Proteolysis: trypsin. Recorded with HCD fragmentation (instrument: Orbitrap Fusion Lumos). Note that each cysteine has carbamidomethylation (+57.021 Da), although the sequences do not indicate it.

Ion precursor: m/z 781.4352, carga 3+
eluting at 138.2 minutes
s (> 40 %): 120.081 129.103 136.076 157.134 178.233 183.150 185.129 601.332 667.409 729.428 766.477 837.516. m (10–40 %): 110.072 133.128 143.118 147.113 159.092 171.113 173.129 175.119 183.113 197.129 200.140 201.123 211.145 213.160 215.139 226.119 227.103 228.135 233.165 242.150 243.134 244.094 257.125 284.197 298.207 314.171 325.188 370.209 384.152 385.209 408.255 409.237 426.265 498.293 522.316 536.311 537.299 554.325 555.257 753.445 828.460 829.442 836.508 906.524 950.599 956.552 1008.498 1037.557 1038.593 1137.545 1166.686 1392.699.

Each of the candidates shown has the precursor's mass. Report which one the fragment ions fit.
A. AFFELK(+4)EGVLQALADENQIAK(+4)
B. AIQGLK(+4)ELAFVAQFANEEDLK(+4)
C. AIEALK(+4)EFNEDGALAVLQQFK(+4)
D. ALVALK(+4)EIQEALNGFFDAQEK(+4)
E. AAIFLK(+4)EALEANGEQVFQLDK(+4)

C: AIEALK(+4)EFNEDGALAVLQQFK(+4). Matched b and y ions by option: 0 for A, 2 for B, 13 for C, 2 for D and 1 for E.

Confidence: confident
Peak annotations: 157.134 is a2 | 120.081 is Imm-F | 837.516 is y7 | 185.129 is b2 | 766.477 is y6 | 667.409 is y5 | 242.150 is internal GAL | 385.209 is b4 | 314.171 is b3 | 950.599 is y8 | 244.094 is internal DGA | 554.325 is y4 | 133.128 is y1-H2O | 1392.699 is b13 | 409.237 is y3-NH3 | 298.207 is y2 | 426.265 is y3 | 829.442 is b16-H2O++ | 370.209 is internal LQQ | 537.299 is y4-NH3 | 498.293 is b5 | 906.524 is b8 | 408.255 is y3-H2O | 536.311 is y4-H2O | 284.197 is internal LAV